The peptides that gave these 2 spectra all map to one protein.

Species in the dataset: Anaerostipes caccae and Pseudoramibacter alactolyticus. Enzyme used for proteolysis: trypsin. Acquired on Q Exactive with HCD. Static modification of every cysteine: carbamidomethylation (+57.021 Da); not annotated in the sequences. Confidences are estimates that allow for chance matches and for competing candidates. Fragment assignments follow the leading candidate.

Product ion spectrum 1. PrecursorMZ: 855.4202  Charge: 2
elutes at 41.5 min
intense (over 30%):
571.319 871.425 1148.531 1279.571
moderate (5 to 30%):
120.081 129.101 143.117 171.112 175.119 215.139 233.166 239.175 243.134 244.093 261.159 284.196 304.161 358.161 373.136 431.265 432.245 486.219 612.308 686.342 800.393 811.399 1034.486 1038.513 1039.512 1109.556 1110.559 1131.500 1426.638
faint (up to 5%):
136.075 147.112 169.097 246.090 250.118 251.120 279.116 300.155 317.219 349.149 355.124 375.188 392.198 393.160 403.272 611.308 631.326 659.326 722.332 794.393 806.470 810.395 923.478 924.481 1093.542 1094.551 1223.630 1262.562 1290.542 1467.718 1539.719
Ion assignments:
y_1	175.119
y_2	304.161
y_5	571.319
y_6	686.342
y_7	800.393
y_8	871.425
y_9	1034.486
y_10	1148.531
y_11	1279.571
y_12	1426.638
y_13	1539.719
b_2	171.112
b_3	284.196
b_4	431.265
y_10-17	1131.500
b_6-17	659.326
a_2	143.117
a_4	403.272
int. PA	169.097
int. LF-28	233.166
int. MN	246.090
int. FM-28	251.120
int. LF	261.159
int. FM	279.116
int. AVE	300.155
int. NYA	349.149
int. LFM	392.198
int. FMN	393.160
Imm-F	120.081
Imm-Y	136.075
Potential peptides:
1. AVLFMNYANDPAVER, 99%

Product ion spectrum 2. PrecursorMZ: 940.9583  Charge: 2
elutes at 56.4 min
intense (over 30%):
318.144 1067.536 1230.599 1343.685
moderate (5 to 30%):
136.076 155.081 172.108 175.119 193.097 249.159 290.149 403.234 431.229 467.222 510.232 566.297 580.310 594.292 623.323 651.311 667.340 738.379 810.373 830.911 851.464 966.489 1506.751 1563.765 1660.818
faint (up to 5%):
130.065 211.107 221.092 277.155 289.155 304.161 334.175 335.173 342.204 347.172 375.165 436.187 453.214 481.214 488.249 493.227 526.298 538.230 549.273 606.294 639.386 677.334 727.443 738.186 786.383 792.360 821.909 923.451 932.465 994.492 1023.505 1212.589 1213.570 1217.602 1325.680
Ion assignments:
y_1	175.119
y_2	304.161
y_3	467.222
y_4	580.310
y_5	667.340
y_6	738.379
y_7	851.464
y_8	966.489
y_9	1067.536
y_10	1230.599
y_11	1343.685
y_12	1506.751
y_13	1563.765
y_14	1660.818
y_14^2+	830.911
b_2	221.092
b_3	318.144
b_4	375.165
b_5	538.230
b_6	651.311
y_10-18	1212.589
y_10-17	1213.570
y_11-18	1325.680
y_14-18^2+	821.909
a_2	193.097
a_3	290.149
a_4	347.172
a_5	510.232
a_6	623.323
int. PG	155.081
int. YL-28	249.159
int. YL	277.155
int. GYL	334.175
int. PGYL	431.229
int. LYTD	493.227
int. PGYLY	594.292
Imm-Y	136.076
Potential peptides:
1. GYPGYLYTDLASLYER, 99%

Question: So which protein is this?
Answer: V-type ATP synthase beta chain (atpB, E6MFQ1, Pseudoramibacter alactolyticus).

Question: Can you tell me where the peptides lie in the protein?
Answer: AVLFMNYANDPAVER (207-221), GYPGYLYTDLASLYER (272-287).

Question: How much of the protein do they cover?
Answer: 31 of 464 amino acid residues (7%).